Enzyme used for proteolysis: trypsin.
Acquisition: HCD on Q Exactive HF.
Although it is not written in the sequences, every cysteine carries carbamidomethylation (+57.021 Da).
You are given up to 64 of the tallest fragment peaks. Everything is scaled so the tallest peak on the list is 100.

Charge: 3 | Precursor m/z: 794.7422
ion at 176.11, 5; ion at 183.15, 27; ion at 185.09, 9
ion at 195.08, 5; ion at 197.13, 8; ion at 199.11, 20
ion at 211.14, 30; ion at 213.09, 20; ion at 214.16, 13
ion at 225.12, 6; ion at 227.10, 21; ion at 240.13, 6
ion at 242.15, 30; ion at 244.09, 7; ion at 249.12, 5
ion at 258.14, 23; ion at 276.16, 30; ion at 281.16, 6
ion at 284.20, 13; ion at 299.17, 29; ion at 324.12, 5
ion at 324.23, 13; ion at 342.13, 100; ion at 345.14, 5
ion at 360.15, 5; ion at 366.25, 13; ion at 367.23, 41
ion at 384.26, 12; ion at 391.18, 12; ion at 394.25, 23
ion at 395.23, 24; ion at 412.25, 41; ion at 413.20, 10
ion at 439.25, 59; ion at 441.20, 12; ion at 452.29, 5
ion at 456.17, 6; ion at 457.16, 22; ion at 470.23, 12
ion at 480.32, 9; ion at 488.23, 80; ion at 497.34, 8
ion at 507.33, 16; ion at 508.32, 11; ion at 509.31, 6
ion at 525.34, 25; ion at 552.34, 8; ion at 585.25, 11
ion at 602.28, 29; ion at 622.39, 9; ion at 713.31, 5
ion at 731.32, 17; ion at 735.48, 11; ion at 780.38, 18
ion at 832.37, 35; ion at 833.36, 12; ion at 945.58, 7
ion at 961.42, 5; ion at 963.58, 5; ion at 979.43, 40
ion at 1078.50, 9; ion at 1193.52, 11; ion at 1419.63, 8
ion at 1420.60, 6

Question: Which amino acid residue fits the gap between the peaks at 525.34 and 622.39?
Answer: Here the gap is 97.05, a match for proline (P) with its residue mass of 97.05.

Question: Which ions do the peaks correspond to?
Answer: 276.16 y2, 391.18 y3, 488.23 y4, 602.28 y5, 731.32 y6, 832.37 y7, 979.43 y8, 1078.50 y9, 1193.52 y10, 1419.63 y12, 242.15 b2, 299.17 b3, 412.25 b4, 525.34 b5, 622.39 b6, 735.48 b7, 258.14 y2-H2O, 470.23 y4-H2O, 585.25 y5-NH3, 713.31 y6-H2O, 961.42 y8-H2O, 225.12 b2-NH3, 281.16 b3-H2O, 394.25 b4-H2O, 395.23 b4-NH3, 507.33 b5-H2O, 945.58 b9-H2O, 214.16 a2, 384.26 a4, 497.34 a5, 183.15 int IP-CO, 185.09 int DP-CO, 199.11 int PE-CO, 211.14 int IP, 213.09 int DP, 227.10 int PE, 244.09 int EN, 249.12 int FT, 284.20 int LGI, 324.12 int DPE-H2O, 324.23 int IIP, 342.13 int DPE, 345.14 int TEN, 439.25 int PLLD, 441.20 int PEDV, 456.17 int ENPD, 457.16 int DPED

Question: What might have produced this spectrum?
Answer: QLGIIPLLDPEDVFTENPDEK (0.99)

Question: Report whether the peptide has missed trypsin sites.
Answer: Zero missed sites.

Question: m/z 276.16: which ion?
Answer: The peak at m/z 276.16 comes from y2, that is, the last 2 residues (EK), charge 1+.